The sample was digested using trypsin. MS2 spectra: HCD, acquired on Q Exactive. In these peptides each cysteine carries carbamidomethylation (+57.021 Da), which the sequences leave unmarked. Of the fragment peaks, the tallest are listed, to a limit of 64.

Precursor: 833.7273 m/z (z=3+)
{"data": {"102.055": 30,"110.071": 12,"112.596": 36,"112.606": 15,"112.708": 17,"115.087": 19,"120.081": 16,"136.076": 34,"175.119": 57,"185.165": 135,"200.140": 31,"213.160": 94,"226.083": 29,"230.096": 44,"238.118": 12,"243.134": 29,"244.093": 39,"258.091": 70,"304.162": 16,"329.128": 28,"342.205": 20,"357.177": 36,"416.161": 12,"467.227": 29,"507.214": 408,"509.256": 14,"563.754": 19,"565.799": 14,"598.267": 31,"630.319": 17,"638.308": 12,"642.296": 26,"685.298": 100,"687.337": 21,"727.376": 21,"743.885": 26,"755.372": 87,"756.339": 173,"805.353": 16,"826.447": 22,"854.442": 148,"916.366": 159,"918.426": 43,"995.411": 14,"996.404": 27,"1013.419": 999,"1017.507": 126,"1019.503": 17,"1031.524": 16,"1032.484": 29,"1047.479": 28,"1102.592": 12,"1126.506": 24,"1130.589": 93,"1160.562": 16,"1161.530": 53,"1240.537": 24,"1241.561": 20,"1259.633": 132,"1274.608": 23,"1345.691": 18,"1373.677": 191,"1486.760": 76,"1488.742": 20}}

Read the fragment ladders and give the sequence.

The 3+ precursor at m/z 833.7273 corresponds to a neutral mass of 2498.160 Da.

Take water plus a proton (19.018) as the start and read the y series from the C-terminus:
y1 175.119: +156.101 = R
y2 304.162: +129.043 = E
y3 467.227: +163.065 = Y
y4 598.267: +131.040 = M
y5 685.298: +87.031 = S
y6 756.339: +71.041 = A
y7 916.366: +160.027 = C(+57.02)
y8 1013.419: +97.053 = P
y9 1126.506: +113.087 = L/I
y10 1240.537: +114.031 = N
From the final y ion to the whole peptide (MH+): 1258.63 = an unresolved gap

b series read N-terminus first; origin at a proton (1.007):
b2 213.160: +212.153 = a gap, perhaps L/I + V
b3 342.205: +129.045 = E
b 755.372: +413.167 = an unresolved gap
b 854.442: +99.070 = V
b 1017.507: +163.065 = Y
b 1130.589: +113.082 = L/I
b 1259.633: +129.044 = E
b 1373.677: +114.044 = N
b 1486.760: +113.083 = L/I

These singly charged ions give only part of the sequence: <212.153>E<413.167>VYLENLPCASMYER. Mass does not tell L from I, so L stands for either.

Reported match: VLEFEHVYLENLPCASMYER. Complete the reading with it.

212.153 Da is VL, whose residues add up to 212.152.
413.167 Da is FEH, whose residues add up to 413.170.
Whole peptide: calculated 2498.161 Da, measured 2498.160.

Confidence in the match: 0.99
Explained peaks: 1013.419: y8, 507.214: y8++, 1373.677: b11, 756.339: y6, 916.366: y7, 854.442: b7, 185.165: a2, 1259.633: b10, 1017.507: b8, 685.298: y5, 213.160: b2, 1130.589: b9, 755.372: b6, 1486.760: b12, 258.091: internal-PC, 175.119: y1, 230.096: internal-PC-CO, 244.093: internal-EN, 357.177: internal-LEN, 136.076: imm Y, 598.267: y4, 102.055: imm E, 467.227: y3, 226.083: internal-EN-H2O, 243.134: internal-LE, 329.128: internal-PCA, 743.885: b12++, 1240.537: y10, 1126.506: y9, 826.447: a7, 687.337: b11++, 727.376: a6, 342.205: b3, 563.754: y9++, 630.319: b10++, 304.162: y2, 120.081: imm F, 995.411: y8-H2O, 565.799: b9++, 509.256: b8++, 416.161: internal-PCAS, 1102.592: a9, 110.071: imm H